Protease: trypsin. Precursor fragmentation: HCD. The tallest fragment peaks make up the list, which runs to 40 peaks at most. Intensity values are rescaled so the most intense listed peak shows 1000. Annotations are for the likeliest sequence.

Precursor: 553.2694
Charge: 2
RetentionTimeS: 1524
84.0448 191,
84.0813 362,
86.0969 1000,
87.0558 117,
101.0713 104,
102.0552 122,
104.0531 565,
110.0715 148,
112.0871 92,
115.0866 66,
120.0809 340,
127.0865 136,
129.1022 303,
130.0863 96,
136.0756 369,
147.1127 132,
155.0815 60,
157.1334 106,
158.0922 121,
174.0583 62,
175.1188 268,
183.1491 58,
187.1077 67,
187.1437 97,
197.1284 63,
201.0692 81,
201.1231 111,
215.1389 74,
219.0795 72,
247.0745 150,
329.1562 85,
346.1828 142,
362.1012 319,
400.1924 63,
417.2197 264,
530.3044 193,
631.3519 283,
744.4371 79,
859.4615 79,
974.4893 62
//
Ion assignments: imm. L/I = 86.0969, imm. M = 104.0531, imm. R-NH3 = 112.0871, y(1)-NH3 = 158.0922, y(1) = 175.1188, LT-CO internal = 187.1437, LT-H2O internal = 197.1284, LT internal = 215.1389, a(2) = 219.0795, b(2) = 247.0745, y(4)-NH3 = 329.1562, y(4) = 346.1828, b(3) = 362.1012, y(5)-NH3 = 400.1924, y(5) = 417.2197, y(6) = 530.3044, y(7) = 631.3519, y(8) = 744.4371, y(9) = 859.4615, y(10) = 974.4893
Best match: MDDLTIAGGGR
Estimated confidence: 0.99
Modified residues: none | Elemental formula: C44H76N14O17S | Error: +0.8 ppm | Explained intensity: 57% | Measured neutral mass: 1104.524 Da | Residues whose order the peaks leave open: none